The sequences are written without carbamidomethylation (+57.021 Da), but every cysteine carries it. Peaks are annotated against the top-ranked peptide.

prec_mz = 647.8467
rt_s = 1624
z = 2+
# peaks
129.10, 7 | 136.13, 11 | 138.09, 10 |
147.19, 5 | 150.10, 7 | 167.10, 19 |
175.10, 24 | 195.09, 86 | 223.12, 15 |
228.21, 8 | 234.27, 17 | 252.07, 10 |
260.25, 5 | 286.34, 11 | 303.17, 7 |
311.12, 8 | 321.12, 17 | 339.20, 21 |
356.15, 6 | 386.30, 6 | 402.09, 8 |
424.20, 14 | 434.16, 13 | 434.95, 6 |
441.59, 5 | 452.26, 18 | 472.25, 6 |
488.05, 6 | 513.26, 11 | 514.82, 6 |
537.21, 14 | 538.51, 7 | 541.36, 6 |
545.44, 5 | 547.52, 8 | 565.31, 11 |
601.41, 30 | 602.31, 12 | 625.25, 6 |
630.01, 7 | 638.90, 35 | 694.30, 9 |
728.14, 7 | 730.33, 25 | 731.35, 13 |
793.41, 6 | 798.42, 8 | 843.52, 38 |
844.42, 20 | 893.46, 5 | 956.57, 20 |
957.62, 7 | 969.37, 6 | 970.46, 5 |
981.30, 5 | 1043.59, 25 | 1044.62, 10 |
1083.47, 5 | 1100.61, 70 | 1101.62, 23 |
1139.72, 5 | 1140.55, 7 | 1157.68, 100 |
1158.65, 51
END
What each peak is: 175.10 y1+ +R, 303.17 y2+ +Q, 601.41 y5+ +AQV, 730.33 y6+ +E, 843.52 y7+ +I, 956.57 y8+ +I, 1043.59 y9+ +S, 1100.61 y10+ +G, 1157.68 y11+ +G, 195.09 b2+ +HG, 252.07 b3+ +G, 339.20 b4+ +S, 452.26 b5+ +I, 565.31 b6+ +I, 694.30 b7+ +E, 893.46 b9+ +AQ, 1139.72 y11-H2O+, 1140.55 y11-NH3+, 321.12 b4-H2O+, 434.16 b5-H2O+, 167.10 a2+, 311.12 a4+, 424.20 a5+, 513.26 y4-NH3+ or y9-H2O++, 638.90 precursor-H2O++, 602.31 y5+ M+1, 731.35 y6+ M+1, 844.42 y7+ M+1, 957.62 y8+ M+1, 1044.62 y9+ M+1, 1101.62 y10+ M+1, 1158.65 y11+ M+1
Suggested sequence: HGGSIIEAQVQR [0.99]
Theoretical neutral mass: 1293.6789 Da
Precursor mass error: -0.1 ppm
Backbone bonds with an ion: 10 of 11
Source protein: Probable S-adenosylmethionine-dependent methyltransferase MSMEG_2350/MSMEI_2290 (MSMEG_2350, A0QUV5)
Taxon: Mycolicibacterium smegmatis
Observed mass: 1293.679 Da
Stretches of unproven order: A8-Q9

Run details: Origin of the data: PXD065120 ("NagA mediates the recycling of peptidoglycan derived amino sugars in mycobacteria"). Sample source (organism): Mycolicibacterium smegmatis. Experimental condition: material: whole cells; medium: Middlebrook 7H9; time: mid-exponential phase (OD600 0.8); genotype: nagA deletion mutant. Protease for the digest: trypsin. What were the spectra measured on? Orbitrap Fusion. Low-resolution MS/MS; allow 0.5 m/z on fragment masses.